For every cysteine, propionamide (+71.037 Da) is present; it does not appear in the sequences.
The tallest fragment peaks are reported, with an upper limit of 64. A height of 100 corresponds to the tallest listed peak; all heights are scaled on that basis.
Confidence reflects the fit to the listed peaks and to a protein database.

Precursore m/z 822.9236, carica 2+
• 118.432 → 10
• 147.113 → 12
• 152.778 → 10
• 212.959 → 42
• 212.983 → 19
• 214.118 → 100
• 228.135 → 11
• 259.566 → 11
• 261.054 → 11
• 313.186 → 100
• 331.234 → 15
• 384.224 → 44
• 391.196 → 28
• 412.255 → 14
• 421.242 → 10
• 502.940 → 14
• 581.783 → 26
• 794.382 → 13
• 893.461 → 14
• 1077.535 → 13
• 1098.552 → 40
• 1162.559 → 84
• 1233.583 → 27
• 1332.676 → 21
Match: VNVVAPGFIHTDM(+15.99)TK (0.90)
PTMs: oxidation on M13 | Error: -0.9 ppm | Explained intensity: 68% | Bond coverage: 5 of 14 | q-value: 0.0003 | Protein's organism: Bos taurus | Stretches of unproven order: V1-N2, P6-T14
Annotation: 214.118 b2; 313.186 b3; 1162.559 y10; 384.224 internal NVVA; 1098.552 y10-CH4SO; 1233.583 y11; 581.783 y10 2+; 1332.676 y12; 412.255 b4; 147.113 y1

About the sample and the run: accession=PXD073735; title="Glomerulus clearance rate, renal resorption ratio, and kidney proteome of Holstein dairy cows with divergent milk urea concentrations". In terms of species, the sample is from Bos taurus. The digest was prepared with trypsin. The mass spectrometer was Q Exactive HF.